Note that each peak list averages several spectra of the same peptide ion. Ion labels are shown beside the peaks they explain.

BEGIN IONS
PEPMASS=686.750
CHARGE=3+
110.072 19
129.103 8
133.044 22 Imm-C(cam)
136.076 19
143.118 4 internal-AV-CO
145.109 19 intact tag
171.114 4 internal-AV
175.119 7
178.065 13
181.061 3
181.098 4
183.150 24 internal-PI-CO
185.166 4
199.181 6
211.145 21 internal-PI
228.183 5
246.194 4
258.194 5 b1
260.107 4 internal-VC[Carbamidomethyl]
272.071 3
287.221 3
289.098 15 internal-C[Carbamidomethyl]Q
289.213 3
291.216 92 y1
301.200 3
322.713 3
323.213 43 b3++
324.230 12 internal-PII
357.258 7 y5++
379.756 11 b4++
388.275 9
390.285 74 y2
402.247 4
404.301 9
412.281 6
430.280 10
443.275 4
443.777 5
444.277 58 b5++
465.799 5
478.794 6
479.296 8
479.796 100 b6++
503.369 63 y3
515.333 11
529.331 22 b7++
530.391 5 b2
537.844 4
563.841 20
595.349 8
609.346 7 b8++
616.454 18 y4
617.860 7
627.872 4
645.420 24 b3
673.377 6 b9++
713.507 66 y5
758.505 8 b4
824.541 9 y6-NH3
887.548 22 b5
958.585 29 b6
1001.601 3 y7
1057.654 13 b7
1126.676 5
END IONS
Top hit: [iTRAQ4plex]-LK[iTRAQ4plex]DLEAVC[Carbamidomethyl]QPIIVK[iTRAQ4plex]
How sure: 99%
Alternatives: none close
Modifications: an iTRAQ 4-plex tag on the N-terminus, an iTRAQ 4-plex tag on K2, carbamidomethylation on C8 and an iTRAQ 4-plex tag on K14; Share of listed intensity explained: 78%; Cleavages seen: 13 of 13

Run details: Sample: Plasmodium falciparum. Note that fragmentation was by HCD.